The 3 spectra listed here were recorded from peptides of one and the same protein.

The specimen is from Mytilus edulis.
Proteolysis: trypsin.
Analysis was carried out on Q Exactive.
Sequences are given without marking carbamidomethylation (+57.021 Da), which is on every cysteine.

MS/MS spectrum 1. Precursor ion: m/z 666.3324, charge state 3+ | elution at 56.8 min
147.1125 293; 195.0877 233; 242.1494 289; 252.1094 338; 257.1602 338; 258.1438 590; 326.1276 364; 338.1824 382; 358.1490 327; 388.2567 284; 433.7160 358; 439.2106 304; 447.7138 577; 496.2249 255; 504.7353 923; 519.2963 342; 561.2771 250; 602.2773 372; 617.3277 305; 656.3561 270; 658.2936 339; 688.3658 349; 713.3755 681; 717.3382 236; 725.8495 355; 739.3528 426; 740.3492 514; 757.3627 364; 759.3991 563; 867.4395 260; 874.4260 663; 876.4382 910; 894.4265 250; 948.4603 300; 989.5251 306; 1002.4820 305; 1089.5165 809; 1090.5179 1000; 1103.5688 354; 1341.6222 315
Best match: ASFNHTVHNLYGHMLQK
Reliability: 0.99
Alternatives: nothing close
Peaks accounted for:
* 504.7353 = b9++
* 876.4382 = y7
* 713.3755 = y6
* 258.1438 = y2-NH3
* 447.7138 = b8++
* 739.3528 = b7-H2O
* 338.1824 = internal HTV
* 326.1276 = internal GHM
* 757.3627 = b7
* 1103.5688 = y9
* 519.2963 = y4
* 658.2936 = b6
* 252.1094 = internal NH
* 257.1602 = y2-H2O
* 358.1490 = internal YGH
* 1341.6222 = b12
* 989.5251 = y8
* 439.2106 = internal GHML
* 147.1125 = y1
* 388.2567 = y3
* 656.3561 = y5
* 496.2249 = b9-NH3++
* 894.4265 = b8
* 561.2771 = b10++
* 195.0877 = internal GH
Another precursor seems to contribute: AAVSQDAAAELER (2+), giving b3 242.1494, y5 617.3277, y6 688.3658, y7 759.3991, y8 874.4260, y9 1002.4820, y10 1089.5165

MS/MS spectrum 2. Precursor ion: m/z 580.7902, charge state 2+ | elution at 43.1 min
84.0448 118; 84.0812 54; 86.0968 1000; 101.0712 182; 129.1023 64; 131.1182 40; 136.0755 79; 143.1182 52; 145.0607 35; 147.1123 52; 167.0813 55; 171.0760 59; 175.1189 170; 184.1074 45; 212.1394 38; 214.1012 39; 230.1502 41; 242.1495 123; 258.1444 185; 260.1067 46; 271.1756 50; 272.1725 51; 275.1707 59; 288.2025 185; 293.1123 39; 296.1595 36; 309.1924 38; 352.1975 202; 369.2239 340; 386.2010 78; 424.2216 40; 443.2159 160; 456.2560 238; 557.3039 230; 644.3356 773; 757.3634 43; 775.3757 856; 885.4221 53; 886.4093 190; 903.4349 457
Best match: SGIQMSTSPPR
Reliability: 0.99
Alternatives: nothing close
Peaks accounted for:
* 86.0968 = imm L/I
* 775.3757 = y7
* 644.3356 = y6
* 903.4349 = y8
* 369.2239 = y3
* 456.2560 = y4
* 557.3039 = y5
* 352.1975 = y3-NH3
* 886.4093 = y8-NH3
* 258.1444 = b3
* 101.0712 = imm Q
* 175.1189 = y1
* 443.2159 = y8-H2O++
* 242.1495 = internal IQ
* 84.0448 = imm Q-NH3
* 386.2010 = b4
* 885.4221 = y8-H2O
* 272.1725 = y2
* 260.1067 = internal QM
* 757.3634 = y7-H2O
* 230.1502 = a3
* 145.0607 = b2

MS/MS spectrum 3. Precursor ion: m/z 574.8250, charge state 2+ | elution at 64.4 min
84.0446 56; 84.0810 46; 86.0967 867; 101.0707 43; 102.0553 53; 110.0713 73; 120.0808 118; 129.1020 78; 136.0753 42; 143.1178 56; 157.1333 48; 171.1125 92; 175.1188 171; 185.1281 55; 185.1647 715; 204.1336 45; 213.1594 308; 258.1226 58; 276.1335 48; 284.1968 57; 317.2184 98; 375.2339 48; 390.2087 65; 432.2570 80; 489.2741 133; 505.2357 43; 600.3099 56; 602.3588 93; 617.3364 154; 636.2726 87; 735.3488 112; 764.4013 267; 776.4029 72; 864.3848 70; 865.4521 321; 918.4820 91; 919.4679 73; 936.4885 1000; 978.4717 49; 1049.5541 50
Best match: VIATFQNSLR
Reliability: 0.99
Alternatives: nothing close
Peaks accounted for:
* 936.4885 = y8
* 86.0967 = imm L/I
* 185.1647 = a2
* 865.4521 = y7
* 213.1594 = b2
* 764.4013 = y6
* 175.1188 = y1
* 617.3364 = y5
* 489.2741 = y4
* 120.0808 = imm F
* 918.4820 = y8-H2O
* 919.4679 = y8-NH3
* 284.1968 = b3
* 600.3099 = y5-NH3
* 84.0446 = imm Q-NH3
* 185.1281 = internal IA
* 276.1335 = internal FQ
* 157.1333 = internal IA-CO
* 375.2339 = y3
* 101.0707 = imm Q
Another precursor seems to contribute: VALEVMDSQR (2+), giving b2 171.1125, y3 390.2087, y4 505.2357, y5 636.2726, y6 735.3488, y7 864.3848

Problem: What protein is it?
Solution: NDRG1 (MEDL_17547, A0A8S3R4N5).

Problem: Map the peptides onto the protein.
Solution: VIATFQNSLR (195-204), ASFNHTVHNLYGHMLQK (244-260), SGIQMSTSPPR (353-363).

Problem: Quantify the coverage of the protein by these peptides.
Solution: Residues covered: 38; residues in the protein: 366; coverage: 10%.